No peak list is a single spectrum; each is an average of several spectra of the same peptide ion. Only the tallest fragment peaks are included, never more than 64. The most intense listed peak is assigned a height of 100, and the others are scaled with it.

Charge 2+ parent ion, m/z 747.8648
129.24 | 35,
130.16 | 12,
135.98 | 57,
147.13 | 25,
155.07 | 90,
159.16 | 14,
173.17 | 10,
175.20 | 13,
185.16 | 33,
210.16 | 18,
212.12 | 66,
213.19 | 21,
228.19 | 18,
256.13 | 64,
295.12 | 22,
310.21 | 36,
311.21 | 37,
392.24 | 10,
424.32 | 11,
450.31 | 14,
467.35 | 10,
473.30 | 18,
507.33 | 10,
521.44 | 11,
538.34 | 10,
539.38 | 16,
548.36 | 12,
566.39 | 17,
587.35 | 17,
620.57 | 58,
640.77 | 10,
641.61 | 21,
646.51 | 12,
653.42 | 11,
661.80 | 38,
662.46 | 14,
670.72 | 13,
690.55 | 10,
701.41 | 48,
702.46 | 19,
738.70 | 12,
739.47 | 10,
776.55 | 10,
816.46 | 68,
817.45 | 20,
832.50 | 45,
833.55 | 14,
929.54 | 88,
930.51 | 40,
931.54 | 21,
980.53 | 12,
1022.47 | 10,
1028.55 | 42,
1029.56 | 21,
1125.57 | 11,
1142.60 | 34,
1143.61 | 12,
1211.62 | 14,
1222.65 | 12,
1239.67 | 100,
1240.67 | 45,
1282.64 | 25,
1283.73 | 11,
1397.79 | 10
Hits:
- PGTPNVLDNNYYK | 0.99
Mods: none
Elemental formula: C67H99N17O22
Backbone bonds with an ion: 12 of 12
From protein: Peroxidase 1 (PER1, A5H8G4)
Residues: 260-272
Peak labels: {"y(1)": 147.13, "y(2)": 310.21, "y(3)": 473.30, "y(4)": 587.35, "y(5)": 701.41, "y(6)": 816.46, "y(7)": 929.54, "y(8)": 1028.55, "y(9)": 1142.60, "y(10)": 1239.67, "y(10)(2+)": 620.57, "y(12)": 1397.79, "b(2)": 155.07, "b(3)": 256.13, "b(5)": 467.35, "b(6)": 566.39, "b(10)": 1022.47, "y(1)-18": 129.24, "y(9)-17": 1125.57, "y(10)-17": 1222.65, "y(12)-18(2+)": 690.55, "b(5)-17": 450.31, "b(6)-18": 548.36, "a(3)": 228.19, "a(6)": 538.34, "imm(Y)": 135.98, "y(5)+i": 702.46, "y(6)+i": 817.45, "y(7)+i": 930.51, "y(8)+i": 1029.56, "y(9)+i": 1143.61, "y(10)+i": 1240.67}

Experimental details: Sample origin: Zea mays. Fragmentation method: HCD. Fragments were measured at unit resolution, so match them within 0.5 m/z.